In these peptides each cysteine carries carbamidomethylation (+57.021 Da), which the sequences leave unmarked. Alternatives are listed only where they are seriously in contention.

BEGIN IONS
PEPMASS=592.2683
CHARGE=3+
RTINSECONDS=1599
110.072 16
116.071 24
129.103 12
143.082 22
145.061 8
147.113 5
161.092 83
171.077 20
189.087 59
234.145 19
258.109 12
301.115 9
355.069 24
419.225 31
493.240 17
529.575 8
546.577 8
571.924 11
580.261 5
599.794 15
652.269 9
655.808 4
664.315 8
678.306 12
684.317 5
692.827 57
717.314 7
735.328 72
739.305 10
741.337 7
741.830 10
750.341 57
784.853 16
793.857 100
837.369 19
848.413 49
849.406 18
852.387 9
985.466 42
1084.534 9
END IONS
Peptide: TSSN(+0.98)GENVHLGSGDGQSK
Assignment confidence: near certain, 99%
Molecular formula: C69H111N23O32 | Monoisotopic mass: 1773.7765 Da | Error: +3.7 ppm | Explained intensity: 85% | Protein: Zinc finger protein 410 (ZNF410, Q86VK4) | Position in protein: 190-207 | Species: Homo sapiens | Measured neutral mass: 1773.783 Da | Residues the ladder does not order: S12-D14, G15-Q16
Fragment annotation: y1 +K = 147.11 | y2 +S = 234.15 | y4 +GQ = 419.23 | y7 +SGD = 678.31 | y8 +G = 735.33 | y9 +L = 848.41 | y10 +H = 985.47 | y10(2+) = 493.24 | y11 +V = 1084.53 | y12(2+) +N = 599.79 | y13(2+) +E = 664.32 | y14(2+) +G = 692.83 | y15(2+) +N(+0.98) = 750.34 | y16(2+) +S = 793.86 | y16(3+) = 529.58 | y17(2+) +S = 837.37 | b2 +TS = 189.09 | y1-18 = 129.10 | y8-18 = 717.31 | y13-17(2+) = 655.81 | y14-17(2+) = 684.32 | y15-18(2+) = 741.34 | y15-17(2+) = 741.83 | y16-18(2+) = 784.85 | b2-18 = 171.08 | b3-18 = 258.11 | a2 = 161.09 | internal GS = 145.06 | internal GEN = 301.12 | H immonium = 110.07

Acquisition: This one is from Homo sapiens. The digest was prepared with trypsin. Peptide fragmentation: HCD.